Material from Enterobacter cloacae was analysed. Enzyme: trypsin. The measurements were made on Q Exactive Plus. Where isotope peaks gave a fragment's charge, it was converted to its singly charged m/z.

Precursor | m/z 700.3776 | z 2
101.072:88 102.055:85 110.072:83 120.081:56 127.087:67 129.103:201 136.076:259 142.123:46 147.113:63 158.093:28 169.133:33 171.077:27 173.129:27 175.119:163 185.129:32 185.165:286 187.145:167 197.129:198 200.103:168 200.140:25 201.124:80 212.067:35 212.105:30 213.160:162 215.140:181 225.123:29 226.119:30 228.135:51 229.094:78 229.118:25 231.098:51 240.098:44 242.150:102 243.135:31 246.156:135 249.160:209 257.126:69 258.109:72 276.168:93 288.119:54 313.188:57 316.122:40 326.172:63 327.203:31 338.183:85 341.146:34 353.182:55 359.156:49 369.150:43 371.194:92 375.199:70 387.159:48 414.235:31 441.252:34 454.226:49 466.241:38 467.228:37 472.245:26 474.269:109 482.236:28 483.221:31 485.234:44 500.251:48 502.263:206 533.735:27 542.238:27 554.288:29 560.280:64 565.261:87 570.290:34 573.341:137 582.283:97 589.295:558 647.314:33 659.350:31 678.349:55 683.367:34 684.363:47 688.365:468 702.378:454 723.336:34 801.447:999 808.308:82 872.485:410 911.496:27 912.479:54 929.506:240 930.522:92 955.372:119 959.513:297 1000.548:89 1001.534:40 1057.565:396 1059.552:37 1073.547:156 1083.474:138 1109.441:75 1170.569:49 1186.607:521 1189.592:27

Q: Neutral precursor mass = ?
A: Neutral mass = 2 × (m/z − 1.00728) = 1398.741 Da.

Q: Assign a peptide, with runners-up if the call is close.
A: VLNNSALVSPETR (99%)

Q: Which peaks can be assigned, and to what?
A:
* 102.055 = Imm-E
* 158.093 = y1-NH3
* 175.119 = y1
* 185.165 = a2
* 213.160 = b2
* 276.168 = y2
* 327.203 = b3
* 485.234 = y4-NH3
* 502.263 = y4
* 582.283 = b6-NH3
* 589.295 = y5
* 688.365 = y6
* 801.447 = y7
* 872.485 = y8
* 959.513 = y9
* 1170.569 = y11-NH3